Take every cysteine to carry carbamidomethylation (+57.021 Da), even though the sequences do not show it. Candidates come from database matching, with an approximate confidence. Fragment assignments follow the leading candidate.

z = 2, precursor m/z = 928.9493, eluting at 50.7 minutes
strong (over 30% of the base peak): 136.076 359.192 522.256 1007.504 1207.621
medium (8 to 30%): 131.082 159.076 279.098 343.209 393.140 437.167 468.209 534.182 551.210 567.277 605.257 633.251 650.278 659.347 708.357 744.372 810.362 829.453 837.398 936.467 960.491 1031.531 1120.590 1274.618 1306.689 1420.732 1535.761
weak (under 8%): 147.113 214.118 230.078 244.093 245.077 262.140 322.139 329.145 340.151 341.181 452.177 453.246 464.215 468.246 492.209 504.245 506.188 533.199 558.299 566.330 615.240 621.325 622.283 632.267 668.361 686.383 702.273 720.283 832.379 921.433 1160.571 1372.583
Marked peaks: a2 131.082; imm(Y) 136.076; y1 147.113; b2 159.076; int(NV) 214.118; int(DN) 230.078; y2 262.140; int(YD) 279.098; b3 322.139; int(DNV) 329.145; y3-18 341.181; y3 359.192; int(YDN) 393.140; b4 437.167; int(YDNV) 492.209; y4-18 504.245; y4 522.256; b5-18 533.199; b5-17 534.182; b5 551.210; y5 621.325; a6 622.283; b6-18 632.267; b6-17 633.251; b6 650.278; y6 708.357; b7-17 720.283; b8-18 832.379; y7 837.398; b9 921.433; y8 936.467; y9 1007.504; y10 1120.590; y11 1207.621; y12 1306.689; y13 1420.732; y14 1535.761
Candidates, best first:
  SAYDNVSLAVESVYPDK (confidence 99%)
Formula: C82H125N19O30
Calculated mass: 1855.8840 Da
Explained intensity: 75%
Observed mass: 1855.884 Da
Stretches of unproven order: S1-A2

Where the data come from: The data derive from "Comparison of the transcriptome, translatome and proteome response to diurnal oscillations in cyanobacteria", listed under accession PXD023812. The sample derives from Synechocystis sp. PCC 6803 substr. GT-I. Recorded for this sample: strain: PCC 6803 substrain GT-I; material: cells; medium: BG-11; setting: turbidostat photobioreactor, artificial day-night light regime, 7% CO2. Peptides were produced with trypsin as the protease. Recorded with HCD fragmentation (instrument: Q Exactive HF).